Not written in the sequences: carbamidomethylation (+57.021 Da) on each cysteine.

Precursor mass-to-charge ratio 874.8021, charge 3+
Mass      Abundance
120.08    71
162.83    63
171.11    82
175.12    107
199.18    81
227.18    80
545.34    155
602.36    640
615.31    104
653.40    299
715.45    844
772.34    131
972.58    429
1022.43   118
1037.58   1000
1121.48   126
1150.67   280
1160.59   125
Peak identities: 175.12 -> y1 | 545.34 -> y5 | 602.36 -> y6 | 715.45 -> y7 | 972.58 -> y10 | 227.18 -> b2 | 653.40 -> b7 | 199.18 -> a2 | 171.11 -> IG internal | 120.08 -> immonium F
Proposed sequence: LLAAGQVPDYMIGSSFGSIIGSLVAR
How sure: strong
Elemental formula: C118H192N30O35S
Precursor error: -1.6 ppm
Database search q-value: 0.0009
Precursor neutral mass: 2621.384 Da
Stretches of unproven order: A3-V7, P8-F16, G17-I19, S22-A25

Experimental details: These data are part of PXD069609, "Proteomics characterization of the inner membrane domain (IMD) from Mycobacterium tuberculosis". This one is from Mycobacterium tuberculosis TBR27. The sample was digested using trypsin. Note that the instrument was Q Exactive.